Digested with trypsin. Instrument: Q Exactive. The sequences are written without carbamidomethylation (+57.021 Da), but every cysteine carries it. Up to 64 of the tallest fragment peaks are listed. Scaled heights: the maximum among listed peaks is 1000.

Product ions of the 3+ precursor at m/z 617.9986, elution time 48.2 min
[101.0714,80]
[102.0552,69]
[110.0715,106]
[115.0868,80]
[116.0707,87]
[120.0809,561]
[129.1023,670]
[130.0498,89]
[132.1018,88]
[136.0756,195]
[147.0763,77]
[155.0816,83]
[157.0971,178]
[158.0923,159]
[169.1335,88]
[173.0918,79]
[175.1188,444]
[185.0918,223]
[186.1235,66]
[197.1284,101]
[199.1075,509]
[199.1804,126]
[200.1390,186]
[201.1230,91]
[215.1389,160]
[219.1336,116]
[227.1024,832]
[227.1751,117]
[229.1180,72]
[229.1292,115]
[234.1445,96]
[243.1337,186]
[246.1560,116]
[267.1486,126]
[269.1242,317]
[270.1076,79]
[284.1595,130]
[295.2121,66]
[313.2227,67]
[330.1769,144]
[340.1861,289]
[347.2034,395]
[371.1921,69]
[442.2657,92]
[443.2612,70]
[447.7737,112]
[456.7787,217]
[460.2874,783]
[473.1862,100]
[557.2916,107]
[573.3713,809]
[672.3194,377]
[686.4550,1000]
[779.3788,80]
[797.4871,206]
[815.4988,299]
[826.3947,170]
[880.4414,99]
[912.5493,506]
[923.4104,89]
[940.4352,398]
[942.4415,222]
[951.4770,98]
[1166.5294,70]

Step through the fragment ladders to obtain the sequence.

Taking the precursor at m/z 617.9986 with its charge of 3+, we get a neutral mass of 1850.974 Da.

y series (read from the C-terminus; start 19.018, water plus a proton):
y1 175.1188: +156.1010 = R
y2 246.1560: +71.0372 = A
y3 347.2034: +101.0474 = T
y4 460.2874: +113.0840 = L/I
y5 573.3713: +113.0839 = L/I
y6 686.4550: +113.0837 = L/I
y7 815.4988: +129.0438 = E
y8 912.5493: +97.0505 = P
Gap from the last y ion to MH+: 939.43 = residues not identified by this step

Reading from the N-terminal end, the b series starts at a proton (1.007):
b2 200.1390: +199.1317 = tentatively A + K, order unknown
b3 313.2227: +113.0837 = L/I
b4 442.2657: +129.0430 = E
b5 557.2916: +115.0259 = D
b6 672.3194: +115.0278 = D
b8 826.3947: +154.0753 = tentatively G + P, order unknown
b9 940.4352: +114.0405 = N
b11 1166.5294: +226.0942 = tentatively E + P, order unknown

Combined: <199.1317>LEDD<154.0753>NPELLLTAR. These steps give only the mass of each gap. L = Leu or Ile.

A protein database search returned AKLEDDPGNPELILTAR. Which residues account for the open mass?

199.1317: AK, 199.132 by calculation
154.0753: PG, 154.074 by calculation
Calculated mass 1850.974 Da; observed 1850.974 Da.

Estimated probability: 99%
Identified fragments:
102.0552	immonium E
155.0816	PG internal
158.0923	y1-NH3
173.0918	TA internal
175.1188	y1
197.1284	LT-H2O internal
199.1075	PE-CO internal
199.1804	LI-CO internal
200.1390	b2
215.1389	LT internal
227.1024	PE internal
227.1751	LI internal
229.1292	y2-NH3
243.1337	LE internal
246.1560	y2
269.1242	PGN internal
270.1076	DPG internal
295.2121	b3-H2O
313.2227	b3
330.1769	y3-NH3
340.1861	PEL internal
347.2034	y3
442.2657	b4
443.2612	y4-NH3
447.7737	y8-H2O²⁺
456.7787	y8²⁺
460.2874	y4
473.1862	LEDD internal
557.2916	b5
573.3713	y5
672.3194	b6
686.4550	y6
797.4871	y7-H2O
815.4988	y7
826.3947	b8
912.5493	y8
923.4104	b9-NH3
940.4352	b9
1166.5294	b11